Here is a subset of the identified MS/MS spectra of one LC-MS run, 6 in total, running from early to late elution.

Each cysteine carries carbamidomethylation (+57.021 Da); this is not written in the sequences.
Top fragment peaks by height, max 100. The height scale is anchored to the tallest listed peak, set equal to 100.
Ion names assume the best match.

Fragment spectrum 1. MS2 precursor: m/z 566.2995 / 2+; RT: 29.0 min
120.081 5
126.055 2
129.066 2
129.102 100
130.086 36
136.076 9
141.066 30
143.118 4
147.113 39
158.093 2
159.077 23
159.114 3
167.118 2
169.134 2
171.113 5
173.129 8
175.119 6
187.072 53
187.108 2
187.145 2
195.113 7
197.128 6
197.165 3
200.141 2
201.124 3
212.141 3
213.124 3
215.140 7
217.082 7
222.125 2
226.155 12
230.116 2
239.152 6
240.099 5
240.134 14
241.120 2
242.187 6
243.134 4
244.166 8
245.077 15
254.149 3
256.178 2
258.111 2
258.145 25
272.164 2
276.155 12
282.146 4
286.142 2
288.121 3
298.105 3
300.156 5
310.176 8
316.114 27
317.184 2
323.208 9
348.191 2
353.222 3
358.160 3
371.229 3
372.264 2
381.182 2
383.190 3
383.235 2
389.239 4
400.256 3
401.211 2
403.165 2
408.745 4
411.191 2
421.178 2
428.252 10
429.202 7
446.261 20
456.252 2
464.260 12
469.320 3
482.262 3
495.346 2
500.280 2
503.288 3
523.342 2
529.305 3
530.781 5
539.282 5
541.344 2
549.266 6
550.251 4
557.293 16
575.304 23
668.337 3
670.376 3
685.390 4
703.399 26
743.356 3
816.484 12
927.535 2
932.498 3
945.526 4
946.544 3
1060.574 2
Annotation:
m/z 147.113: y1
m/z 276.155: y2
m/z 389.239: y3
m/z 446.261: y4
m/z 575.304: y5
m/z 703.399: y6
m/z 816.484: y7
m/z 408.745: y7^2
m/z 945.526: y8
m/z 530.781: y9^2
m/z 187.072: b2
m/z 316.114: b3
m/z 429.202: b4
m/z 557.293: b5
m/z 743.356: b7
m/z 129.102: y1-18
m/z 130.086: y1-17
m/z 258.145: y2-18
m/z 371.229: y3-18
m/z 428.252: y4-18
m/z 685.390: y6-18
m/z 464.260: y8-18^2
m/z 298.105: b3-18
m/z 411.191: b4-18
m/z 539.282: b5-18
m/z 159.077: a2
m/z 288.121: a3
m/z 143.118: int(GL-28)
m/z 171.113: int(GL)
m/z 215.140: int(EL-28)
m/z 217.082: int(DE-28)
m/z 242.187: int(LK)
m/z 243.134: int(EL)
m/z 245.077: int(DE)
m/z 282.146: int(EGL-18)
m/z 300.156: int(EGL)
m/z 358.160: int(DEL)
Rank 1: ADELKEGLEK (very strong)
Monoisotopic mass: 1130.5819 Da
Cleavages seen: 9 of 9

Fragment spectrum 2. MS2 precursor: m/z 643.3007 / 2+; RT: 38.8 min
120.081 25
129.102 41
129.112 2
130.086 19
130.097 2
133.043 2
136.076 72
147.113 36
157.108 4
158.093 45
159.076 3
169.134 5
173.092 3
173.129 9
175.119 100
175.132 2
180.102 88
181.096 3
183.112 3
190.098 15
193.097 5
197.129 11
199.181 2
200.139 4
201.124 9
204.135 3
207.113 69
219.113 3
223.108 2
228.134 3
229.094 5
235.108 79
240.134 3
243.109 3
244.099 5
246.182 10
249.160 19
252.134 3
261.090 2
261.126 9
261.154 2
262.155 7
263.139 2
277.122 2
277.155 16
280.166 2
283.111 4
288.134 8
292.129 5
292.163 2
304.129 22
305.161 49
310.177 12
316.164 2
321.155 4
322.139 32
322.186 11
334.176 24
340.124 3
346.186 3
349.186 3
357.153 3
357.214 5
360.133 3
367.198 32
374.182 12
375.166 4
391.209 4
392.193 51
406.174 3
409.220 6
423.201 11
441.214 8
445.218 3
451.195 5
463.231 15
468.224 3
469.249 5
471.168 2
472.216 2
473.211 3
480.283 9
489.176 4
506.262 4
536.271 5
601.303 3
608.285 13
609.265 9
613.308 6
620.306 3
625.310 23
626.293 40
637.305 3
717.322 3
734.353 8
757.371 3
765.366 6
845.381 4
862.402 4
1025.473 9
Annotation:
m/z 147.113: y1
m/z 246.182: y2
m/z 506.262: y4
m/z 620.306: y5
m/z 734.353: y6
m/z 862.402: y7
m/z 1025.473: y8
m/z 261.126: b2
m/z 129.102: y1-18
m/z 130.086: y1-17
m/z 357.214: y3-18
m/z 717.322: y6-17
m/z 845.381: y7-17
m/z 197.129: b2-64
m/z 406.174: b3-18
m/z 136.076: imm Y
Rank 1: LM(ox)YQNNMEVK (very strong)
Monoisotopic mass: 1284.5842 Da
Cleavages seen: 7 of 9

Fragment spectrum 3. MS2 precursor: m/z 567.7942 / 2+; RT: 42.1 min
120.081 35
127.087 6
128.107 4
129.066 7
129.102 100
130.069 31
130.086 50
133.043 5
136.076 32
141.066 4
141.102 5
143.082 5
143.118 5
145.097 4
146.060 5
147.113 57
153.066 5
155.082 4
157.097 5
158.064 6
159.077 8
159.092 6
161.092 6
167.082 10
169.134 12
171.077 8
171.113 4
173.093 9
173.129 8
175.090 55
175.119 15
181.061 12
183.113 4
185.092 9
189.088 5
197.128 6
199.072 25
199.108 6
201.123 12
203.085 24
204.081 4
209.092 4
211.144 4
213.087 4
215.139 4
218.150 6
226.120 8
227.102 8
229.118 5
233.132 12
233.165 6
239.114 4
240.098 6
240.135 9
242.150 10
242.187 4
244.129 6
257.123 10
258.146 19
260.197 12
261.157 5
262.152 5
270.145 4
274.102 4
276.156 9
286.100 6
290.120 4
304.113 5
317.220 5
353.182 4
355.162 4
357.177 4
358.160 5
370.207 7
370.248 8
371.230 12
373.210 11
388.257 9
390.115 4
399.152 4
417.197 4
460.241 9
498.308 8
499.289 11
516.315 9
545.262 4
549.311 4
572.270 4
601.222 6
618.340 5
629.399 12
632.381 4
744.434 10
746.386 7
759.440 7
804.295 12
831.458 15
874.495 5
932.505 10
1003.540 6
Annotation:
m/z 147.113: y1
m/z 260.197: y2
m/z 388.257: y3
m/z 516.315: y4
m/z 629.399: y5
m/z 831.458: y7
m/z 932.505: y8
m/z 1003.540: y9
m/z 203.085: b2
m/z 129.102: y1-18
m/z 130.086: y1-17
m/z 242.187: y2-18
m/z 370.248: y3-18
m/z 371.230: y3-17
m/z 499.289: y4-17
m/z 175.090: a2
m/z 304.113: int(TSD)
m/z 357.177: int(DIQ)
m/z 370.207: int(IQQ)
m/z 417.197: int(TSDI)
Rank 1: MATSDIQQLK (very strong)
Monoisotopic mass: 1133.5751 Da
Cleavages seen: 8 of 9

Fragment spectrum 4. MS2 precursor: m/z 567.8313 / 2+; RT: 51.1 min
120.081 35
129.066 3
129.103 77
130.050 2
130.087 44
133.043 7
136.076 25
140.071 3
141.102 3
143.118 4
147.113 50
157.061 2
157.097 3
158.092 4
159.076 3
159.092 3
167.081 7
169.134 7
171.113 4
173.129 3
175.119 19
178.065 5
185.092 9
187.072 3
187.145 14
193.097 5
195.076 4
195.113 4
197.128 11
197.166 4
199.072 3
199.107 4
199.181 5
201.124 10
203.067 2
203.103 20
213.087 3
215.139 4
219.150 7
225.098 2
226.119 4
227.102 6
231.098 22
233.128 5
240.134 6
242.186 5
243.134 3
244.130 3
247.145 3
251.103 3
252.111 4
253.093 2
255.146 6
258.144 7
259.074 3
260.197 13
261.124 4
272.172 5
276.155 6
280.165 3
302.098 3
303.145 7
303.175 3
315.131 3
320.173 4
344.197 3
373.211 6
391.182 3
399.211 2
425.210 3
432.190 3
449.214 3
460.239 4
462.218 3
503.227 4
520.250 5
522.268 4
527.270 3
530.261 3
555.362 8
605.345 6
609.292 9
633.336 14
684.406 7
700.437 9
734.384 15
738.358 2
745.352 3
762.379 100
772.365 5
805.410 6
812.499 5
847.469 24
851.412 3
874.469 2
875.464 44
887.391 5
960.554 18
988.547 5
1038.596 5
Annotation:
m/z 147.113: y1
m/z 260.197: y2
m/z 320.173: b2
m/z 449.214: b3
m/z 520.250: b4
m/z 633.336: b5
m/z 762.379: b6
m/z 875.464: b7
m/z 988.547: b8
m/z 129.103: y1-18
m/z 130.087: y1-17
m/z 242.186: y2-18
m/z 303.145: b2-17
m/z 432.190: b3-17
m/z 503.227: b4-17
m/z 745.352: b6-17
m/z 605.345: a5
m/z 734.384: a6
m/z 847.469: a7
m/z 960.554: a8
m/z 136.076: imm Y
Rank 1: YREALELIK (very strong)
Monoisotopic mass: 1133.6445 Da
Cleavages seen: 7 of 8

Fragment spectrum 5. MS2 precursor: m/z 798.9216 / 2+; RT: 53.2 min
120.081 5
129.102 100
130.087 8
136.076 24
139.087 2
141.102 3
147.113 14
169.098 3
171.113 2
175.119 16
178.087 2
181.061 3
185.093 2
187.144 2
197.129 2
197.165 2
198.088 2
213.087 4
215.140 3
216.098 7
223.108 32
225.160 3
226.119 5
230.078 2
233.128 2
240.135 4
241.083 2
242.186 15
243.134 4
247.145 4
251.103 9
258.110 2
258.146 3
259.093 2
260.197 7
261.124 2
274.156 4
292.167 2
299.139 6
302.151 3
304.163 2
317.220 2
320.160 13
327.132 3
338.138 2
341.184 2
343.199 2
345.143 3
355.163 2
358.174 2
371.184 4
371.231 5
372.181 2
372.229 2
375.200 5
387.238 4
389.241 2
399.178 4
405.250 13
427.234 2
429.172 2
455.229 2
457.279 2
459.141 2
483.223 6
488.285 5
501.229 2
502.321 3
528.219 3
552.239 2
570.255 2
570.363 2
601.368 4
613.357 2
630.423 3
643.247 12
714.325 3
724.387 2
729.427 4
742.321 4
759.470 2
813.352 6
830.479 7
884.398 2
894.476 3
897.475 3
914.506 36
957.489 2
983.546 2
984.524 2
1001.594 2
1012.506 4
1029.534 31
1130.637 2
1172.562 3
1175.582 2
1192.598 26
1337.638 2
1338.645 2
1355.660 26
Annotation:
m/z 175.119: y1
m/z 304.163: y2
m/z 375.200: y3
m/z 488.285: y4
m/z 601.368: y5
m/z 729.427: y6
m/z 914.506: y8
m/z 1029.534: y9
m/z 1192.598: y10
m/z 1355.660: y11
m/z 242.186: b2
m/z 405.250: b3
m/z 358.174: y3-17
m/z 897.475: y8-17
m/z 1012.506: y9-17
m/z 1175.582: y10-17
m/z 1338.645: y11-17
m/z 225.160: b2-17
m/z 387.238: b3-18
m/z 427.234: int(NAQL)
m/z 429.172: int(DNAQ)
m/z 455.229: int(KYY)
m/z 570.255: int(KYYD)
m/z 136.076: imm Y
Rank 1: LKYYDNAQLLAER (very strong)
Monoisotopic mass: 1595.8308 Da
Cleavages seen: 10 of 12

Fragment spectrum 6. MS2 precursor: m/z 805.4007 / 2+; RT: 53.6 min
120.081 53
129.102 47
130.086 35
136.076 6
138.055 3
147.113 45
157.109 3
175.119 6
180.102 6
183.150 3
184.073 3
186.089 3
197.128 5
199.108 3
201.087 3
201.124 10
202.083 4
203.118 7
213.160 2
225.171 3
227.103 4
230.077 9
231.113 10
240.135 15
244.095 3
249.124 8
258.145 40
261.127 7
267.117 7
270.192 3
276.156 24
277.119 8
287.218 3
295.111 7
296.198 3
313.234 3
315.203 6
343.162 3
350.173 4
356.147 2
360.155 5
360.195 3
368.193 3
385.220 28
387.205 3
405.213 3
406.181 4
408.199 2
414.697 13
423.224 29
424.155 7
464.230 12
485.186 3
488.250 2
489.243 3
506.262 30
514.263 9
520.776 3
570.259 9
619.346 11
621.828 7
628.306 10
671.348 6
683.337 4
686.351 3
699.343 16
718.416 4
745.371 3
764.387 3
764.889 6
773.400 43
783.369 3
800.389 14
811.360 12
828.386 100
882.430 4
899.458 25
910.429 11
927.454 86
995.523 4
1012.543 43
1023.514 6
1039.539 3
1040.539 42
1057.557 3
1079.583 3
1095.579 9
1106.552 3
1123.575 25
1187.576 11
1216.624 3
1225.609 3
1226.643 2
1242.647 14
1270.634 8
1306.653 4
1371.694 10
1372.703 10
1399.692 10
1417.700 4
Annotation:
m/z 147.113: y1
m/z 276.156: y2
m/z 423.224: y3
m/z 570.259: y4
m/z 683.337: y5
m/z 270.192: b2
m/z 385.220: b3
m/z 514.263: b4
m/z 628.306: b5
m/z 699.343: b6
m/z 350.173: b6^2
m/z 828.386: b7
m/z 414.697: b7^2
m/z 927.454: b8
m/z 464.230: b8^2
m/z 1040.539: b9
m/z 520.776: b9^2
m/z 1187.576: b10
m/z 129.102: y1-18
m/z 130.086: y1-17
m/z 258.145: y2-18
m/z 405.213: y3-18
m/z 506.262: y4-64
m/z 619.346: y5-64
m/z 718.416: y6-64
m/z 368.193: b3-17
m/z 811.360: b7-17
m/z 406.181: b7-17^2
m/z 910.429: b8-17
m/z 1023.514: b9-17
m/z 1123.575: b10-64
m/z 1399.692: b12-64
m/z 671.348: a6
m/z 800.389: a7
m/z 899.458: a8
m/z 1012.543: a9
m/z 773.400: precursor-64^2
m/z 186.089: int(NA)
m/z 201.087: int(AE)
m/z 213.160: int(VI)
m/z 244.095: int(EN)
m/z 249.124: int(FE-28)
m/z 261.127: int(IM(ox))
m/z 267.117: int(M(ox)F-28)
m/z 277.119: int(FE)
m/z 295.111: int(M(ox)F)
m/z 360.195: int(VIM(ox))
m/z 408.199: int(IM(ox)F)
m/z 424.155: int(M(ox)FE)
m/z 120.081: imm F
Rank 1: RLDENAEVIM(ox)FEK (very strong)
Monoisotopic mass: 1608.7818 Da
Cleavages seen: 11 of 12

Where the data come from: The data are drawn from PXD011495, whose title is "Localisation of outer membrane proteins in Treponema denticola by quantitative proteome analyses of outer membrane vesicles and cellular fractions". The biological material was derived from Treponema denticola ATCC 35405. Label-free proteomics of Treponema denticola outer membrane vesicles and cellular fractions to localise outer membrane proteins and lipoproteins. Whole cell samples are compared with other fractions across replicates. Protein cleavage by trypsin. Acquisition details: instrument Q Exactive, fragmentation HCD.